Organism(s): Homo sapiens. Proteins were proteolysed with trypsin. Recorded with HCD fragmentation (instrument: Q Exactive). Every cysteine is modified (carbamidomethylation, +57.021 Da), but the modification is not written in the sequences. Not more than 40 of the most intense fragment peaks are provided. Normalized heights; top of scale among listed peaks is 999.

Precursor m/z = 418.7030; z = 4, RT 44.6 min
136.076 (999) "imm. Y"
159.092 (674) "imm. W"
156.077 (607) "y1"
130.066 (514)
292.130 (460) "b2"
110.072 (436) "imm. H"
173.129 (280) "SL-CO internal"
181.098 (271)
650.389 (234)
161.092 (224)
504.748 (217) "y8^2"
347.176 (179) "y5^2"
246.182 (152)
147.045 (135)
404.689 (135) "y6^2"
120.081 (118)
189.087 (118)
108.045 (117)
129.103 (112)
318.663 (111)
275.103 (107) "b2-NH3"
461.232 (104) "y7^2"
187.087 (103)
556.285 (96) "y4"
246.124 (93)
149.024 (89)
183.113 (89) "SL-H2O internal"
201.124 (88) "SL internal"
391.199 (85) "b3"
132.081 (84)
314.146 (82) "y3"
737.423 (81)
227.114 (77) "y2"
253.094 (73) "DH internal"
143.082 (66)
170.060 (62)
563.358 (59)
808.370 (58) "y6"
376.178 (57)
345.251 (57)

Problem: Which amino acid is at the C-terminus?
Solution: Histidine, symbol H.

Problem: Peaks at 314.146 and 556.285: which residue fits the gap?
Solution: The gap equals 242.139 and corresponds to lysine (K) with a diglycine remnant of ubiquitin, which has a residue mass of 242.138.

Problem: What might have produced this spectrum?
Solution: YQVSWSLDHK[GG]SAH, probability 99%